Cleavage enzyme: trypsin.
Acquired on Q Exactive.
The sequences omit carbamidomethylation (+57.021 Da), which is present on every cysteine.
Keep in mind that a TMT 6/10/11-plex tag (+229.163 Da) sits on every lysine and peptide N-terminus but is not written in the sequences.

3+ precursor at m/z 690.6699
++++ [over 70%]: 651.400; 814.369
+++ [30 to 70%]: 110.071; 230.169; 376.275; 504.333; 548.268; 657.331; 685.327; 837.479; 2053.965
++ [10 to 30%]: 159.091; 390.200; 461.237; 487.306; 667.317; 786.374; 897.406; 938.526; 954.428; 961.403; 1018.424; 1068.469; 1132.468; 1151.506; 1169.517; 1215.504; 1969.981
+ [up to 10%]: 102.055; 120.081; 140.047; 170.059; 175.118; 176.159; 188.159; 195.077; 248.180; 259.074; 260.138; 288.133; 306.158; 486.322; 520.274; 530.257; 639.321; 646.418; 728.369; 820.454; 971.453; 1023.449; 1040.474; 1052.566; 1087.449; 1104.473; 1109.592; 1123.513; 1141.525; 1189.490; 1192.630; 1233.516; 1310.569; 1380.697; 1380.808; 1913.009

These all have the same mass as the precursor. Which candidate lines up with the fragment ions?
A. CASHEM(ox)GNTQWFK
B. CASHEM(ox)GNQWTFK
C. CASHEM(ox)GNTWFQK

Answer C: CASHEM(ox)GNTWFQK.

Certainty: very strong, 99%
Ion assignments: y3+ at 651.400, b5+ at 814.369, y2+ at 504.333, y1+ at 376.275, whole tag at 230.169, imm H at 110.071, b3+ at 548.268, b4+ at 685.327, a4+ at 657.331, y4+ at 837.479, a5+ at 786.374, b8-CH4SO+ at 1068.469, b6+ at 961.403, b6-CH4SO+ at 897.406, b9-H2O+ at 1215.504, b8+ at 1132.468, y2-NH3+ at 487.306, b4-H2O+ at 667.317, imm W at 159.091, b2+ at 461.237, y5+ at 938.526, b7-CH4SO+ at 954.428, b1+ at 390.200, b9-CH4SO+ at 1169.517, b7+ at 1018.424, imm F at 120.081, b9+ at 1233.516, y2-H2O+ at 486.322, a8+ at 1104.473, imm E at 102.055, b3-H2O+ at 530.257, y7+ at 1109.592, int TW-CO at 260.138, a3+ at 520.274, int TW at 288.133, y8-CH4SO+ at 1192.630, y6+ at 1052.566, y4-NH3+ at 820.454